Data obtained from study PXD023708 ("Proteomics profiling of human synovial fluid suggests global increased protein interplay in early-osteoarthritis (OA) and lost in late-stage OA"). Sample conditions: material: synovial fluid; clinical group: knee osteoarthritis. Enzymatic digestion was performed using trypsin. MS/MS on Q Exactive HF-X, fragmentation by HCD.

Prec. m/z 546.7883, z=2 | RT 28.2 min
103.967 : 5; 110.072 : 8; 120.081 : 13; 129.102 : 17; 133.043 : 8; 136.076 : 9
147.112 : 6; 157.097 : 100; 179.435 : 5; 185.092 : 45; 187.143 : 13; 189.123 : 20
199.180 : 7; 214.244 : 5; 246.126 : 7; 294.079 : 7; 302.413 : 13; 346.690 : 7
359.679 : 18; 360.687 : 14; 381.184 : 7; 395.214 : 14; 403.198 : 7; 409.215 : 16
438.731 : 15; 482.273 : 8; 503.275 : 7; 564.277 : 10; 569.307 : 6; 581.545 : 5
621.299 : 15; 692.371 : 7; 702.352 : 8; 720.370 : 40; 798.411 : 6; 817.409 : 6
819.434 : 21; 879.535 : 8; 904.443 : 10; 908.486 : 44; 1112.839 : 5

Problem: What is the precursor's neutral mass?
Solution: Taking the proton mass 1.00728 off the m/z and then multiplying by 2 gives 1091.562 Da.

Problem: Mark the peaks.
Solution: 157.097 = a2; 185.092 = b2; 908.486 = y9; 189.123 = y2; 621.299 = PEISHG internal; 904.443 = b9; 564.277 = PEISH internal; 482.273 = y5; 110.072 = Imm-H; 503.275 = y10(2+); 403.198 = b8(2+); 569.307 = y6

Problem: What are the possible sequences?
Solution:
* SPPEISHGVVA, 0.99

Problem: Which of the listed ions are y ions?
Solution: y2, y5, y6, y9 and y10.

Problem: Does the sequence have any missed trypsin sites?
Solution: It has none.

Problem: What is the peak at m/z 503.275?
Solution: The peak at m/z 503.275 comes from y10(2+), that is, the last 10 residues (PPEISHGVVA), charge 2+.

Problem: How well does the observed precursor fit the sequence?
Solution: The calculated m/z is 546.7878, so the error is +0.8 ppm.